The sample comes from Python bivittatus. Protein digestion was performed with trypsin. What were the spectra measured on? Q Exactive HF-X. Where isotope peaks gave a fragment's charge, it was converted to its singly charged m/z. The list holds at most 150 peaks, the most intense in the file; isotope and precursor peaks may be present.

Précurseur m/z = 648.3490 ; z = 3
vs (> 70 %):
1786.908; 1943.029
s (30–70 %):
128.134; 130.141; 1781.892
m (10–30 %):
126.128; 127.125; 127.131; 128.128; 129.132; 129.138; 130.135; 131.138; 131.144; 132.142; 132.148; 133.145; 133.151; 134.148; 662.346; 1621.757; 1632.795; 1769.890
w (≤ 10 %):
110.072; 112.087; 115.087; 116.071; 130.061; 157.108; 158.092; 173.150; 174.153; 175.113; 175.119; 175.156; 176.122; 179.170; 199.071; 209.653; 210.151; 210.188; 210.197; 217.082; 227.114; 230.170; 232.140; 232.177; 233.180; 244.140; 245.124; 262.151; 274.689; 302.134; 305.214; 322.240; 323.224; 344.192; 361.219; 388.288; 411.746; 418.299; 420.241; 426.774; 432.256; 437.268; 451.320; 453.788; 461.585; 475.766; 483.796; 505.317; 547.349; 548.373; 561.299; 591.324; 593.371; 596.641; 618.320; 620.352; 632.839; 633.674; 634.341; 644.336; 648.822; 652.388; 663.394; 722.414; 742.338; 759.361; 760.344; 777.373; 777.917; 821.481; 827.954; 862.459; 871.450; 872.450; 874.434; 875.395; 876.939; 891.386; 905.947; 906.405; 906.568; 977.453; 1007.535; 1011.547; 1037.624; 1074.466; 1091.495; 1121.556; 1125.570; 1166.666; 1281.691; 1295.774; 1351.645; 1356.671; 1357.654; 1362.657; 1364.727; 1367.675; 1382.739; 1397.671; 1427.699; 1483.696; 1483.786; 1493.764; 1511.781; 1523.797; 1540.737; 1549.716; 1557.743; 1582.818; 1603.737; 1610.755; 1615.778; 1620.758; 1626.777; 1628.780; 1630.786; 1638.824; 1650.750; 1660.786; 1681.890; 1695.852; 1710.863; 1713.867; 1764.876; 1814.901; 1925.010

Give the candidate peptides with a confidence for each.
(tmtpro)-DK(tmtpro)NAEDTEAVSR
Reliability: very strong, 99%

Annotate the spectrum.
  175.119 y1
  262.151 y2
  361.219 y3
  432.256 y4
  561.299 y5
  662.346 y6
  777.373 y7
  977.453 y9
  1091.495 y10
  1523.797 y11
  420.241 b1
  426.774 b2 2+
  483.796 b3 2+
  1037.624 b4
  1166.666 b5
  1281.691 b6
  1382.739 b7
  1511.781 b8
  1582.818 b9
  1681.890 b10
  157.108 y1-H2O
  158.092 y1-NH3
  244.140 y2-H2O
  245.124 y2-NH3
  344.192 y3-NH3
  644.336 y6-H2O
  759.361 y7-H2O
  760.344 y7-NH3
  1074.466 y10-NH3
  632.839 b6-NH3 2+
  1364.727 b7-H2O
  1493.764 b8-H2O
  1483.786 a8
  1943.029 prec
  302.134 internal TEA
  112.087 Imm-R-NH3
  305.214 cleaved tag
  126.128 tag reporter
  127.125 tag reporter
  127.131 tag reporter
  128.128 tag reporter
  128.134 tag reporter
  129.132 tag reporter
  129.138 tag reporter
  130.135 tag reporter
  130.141 tag reporter
  131.138 tag reporter
  131.144 tag reporter
  132.142 tag reporter
  132.148 tag reporter
  133.145 tag reporter
  133.151 tag reporter
  134.148 tag reporter
  176.122 y1 iso1

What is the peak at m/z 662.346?
m/z 662.346 is labelled y6, which refers to the last 6 residues (TEAVSR), charge 1+.

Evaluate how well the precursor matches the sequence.
theoretical_mz=648.3490; error=-0.1 ppm.

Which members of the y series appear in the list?
y1, y2, y3, y4, y5, y6, y7, y9, y10 and y11.

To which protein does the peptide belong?
Protein-serine/threonine kinase (PDK1, A0A9F2QYX7), residues 101 to 112.